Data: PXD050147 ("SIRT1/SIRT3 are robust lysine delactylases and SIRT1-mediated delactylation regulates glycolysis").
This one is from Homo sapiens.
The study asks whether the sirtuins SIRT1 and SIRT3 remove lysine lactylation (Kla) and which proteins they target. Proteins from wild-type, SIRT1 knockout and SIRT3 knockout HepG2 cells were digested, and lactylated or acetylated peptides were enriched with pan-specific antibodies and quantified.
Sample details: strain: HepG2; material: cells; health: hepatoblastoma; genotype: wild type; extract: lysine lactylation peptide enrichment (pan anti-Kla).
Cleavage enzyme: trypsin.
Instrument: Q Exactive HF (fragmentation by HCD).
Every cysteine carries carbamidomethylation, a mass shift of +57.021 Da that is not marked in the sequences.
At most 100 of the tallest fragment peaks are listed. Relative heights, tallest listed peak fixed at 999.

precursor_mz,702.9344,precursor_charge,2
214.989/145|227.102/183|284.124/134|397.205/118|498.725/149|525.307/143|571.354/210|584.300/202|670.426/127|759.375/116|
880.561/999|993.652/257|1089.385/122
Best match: KGPELPLVPVK(+72.02)R 0.40
Precursor neutral mass: 1403.854 Da
Ion assignments: 571.354 -> y4, 670.426 -> y5, 880.561 -> y7, 993.652 -> y8, 525.307 -> b5, 227.102 -> int PE, 284.124 -> int GPE, 397.205 -> int GPEL